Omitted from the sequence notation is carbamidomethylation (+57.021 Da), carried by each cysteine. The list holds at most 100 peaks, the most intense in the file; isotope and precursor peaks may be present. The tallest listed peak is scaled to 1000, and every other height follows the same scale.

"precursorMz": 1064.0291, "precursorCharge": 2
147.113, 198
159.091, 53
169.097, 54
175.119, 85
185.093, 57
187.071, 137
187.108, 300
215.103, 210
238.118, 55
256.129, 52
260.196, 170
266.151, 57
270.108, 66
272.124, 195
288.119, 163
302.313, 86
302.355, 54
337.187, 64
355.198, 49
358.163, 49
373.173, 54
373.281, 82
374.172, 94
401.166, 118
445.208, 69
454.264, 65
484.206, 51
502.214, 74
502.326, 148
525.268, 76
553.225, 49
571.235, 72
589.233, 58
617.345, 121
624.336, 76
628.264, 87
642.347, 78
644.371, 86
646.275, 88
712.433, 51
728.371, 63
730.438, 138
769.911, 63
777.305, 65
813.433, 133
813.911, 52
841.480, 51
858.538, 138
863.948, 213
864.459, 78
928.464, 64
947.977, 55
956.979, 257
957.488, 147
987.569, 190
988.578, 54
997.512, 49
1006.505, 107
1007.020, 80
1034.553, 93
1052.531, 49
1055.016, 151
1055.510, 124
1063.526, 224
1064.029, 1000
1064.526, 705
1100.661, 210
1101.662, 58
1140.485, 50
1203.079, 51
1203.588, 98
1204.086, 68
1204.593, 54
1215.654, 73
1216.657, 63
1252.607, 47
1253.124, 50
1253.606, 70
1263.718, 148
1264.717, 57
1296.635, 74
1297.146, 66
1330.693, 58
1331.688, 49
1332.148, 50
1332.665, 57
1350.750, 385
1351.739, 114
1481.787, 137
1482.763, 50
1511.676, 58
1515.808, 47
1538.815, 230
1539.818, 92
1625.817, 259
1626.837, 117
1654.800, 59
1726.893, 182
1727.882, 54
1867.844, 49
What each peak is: 147.113 = y1 | 187.071 = internal GE | 187.108 = a2 | 215.103 = b2 | 260.196 = y2 | 270.108 = internal GET-H2O | 272.124 = b3 | 288.119 = internal GET | 358.163 = internal LDE | 373.173 = a4 | 373.281 = y3 | 401.166 = b4 | 484.206 = b5-H2O | 502.214 = b5 | 502.326 = y4 | 571.235 = b6-H2O | 617.345 = y5 | 628.264 = b7-H2O | 646.275 = b7 | 712.433 = y6-H2O | 730.438 = y6 | 769.911 = y13++ | 777.305 = b8 | 813.433 = y14++ | 858.538 = y7 | 863.948 = y15++ | 928.464 = y16++ | 947.977 = y17-H2O++ | 956.979 = y17++ | 957.488 = y17++ 13C | 987.569 = y8 | 988.578 = y8 13C | 997.512 = y18-H2O++ | 1006.505 = y18++ | 1055.016 = prec-H2O++ | 1055.510 = prec-H2O++ 13C | 1064.029 = prec++ | 1064.526 = prec++ 13C | 1100.661 = y9 | 1101.662 = y9 13C | 1140.485 = b11 | 1263.718 = y10 | 1264.717 = y10 13C | 1350.750 = y11 | 1481.787 = y12 | 1538.815 = y13 | 1539.818 = y13 13C | 1726.893 = y15 | 1727.882 = y15 13C | 1867.844 = b17
First choice: DVGETSGMSYIEKLDELLK
Probability correct: 99%
Runners-up: n/a
Matched intensity: 68%
Backbone bonds with an ion: 18 of 18
Observed mass: 2126.044 Da
Residues whose order the peaks leave open: none

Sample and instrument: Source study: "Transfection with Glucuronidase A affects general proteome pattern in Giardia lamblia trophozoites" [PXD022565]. The biological source of the sample is Giardia duodenalis assemblage B. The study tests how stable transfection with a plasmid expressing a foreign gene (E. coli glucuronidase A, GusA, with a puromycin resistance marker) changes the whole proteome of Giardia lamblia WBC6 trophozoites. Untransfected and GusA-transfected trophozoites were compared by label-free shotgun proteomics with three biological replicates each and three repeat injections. Recorded for this sample: strain: WBC6; material: trophozoites; genotype: wild type (untransfected); medium: modified TYI-S-33. Cleaved with trypsin. Mass spectrometer: Q Exactive HF. Fragmentation method: HCD.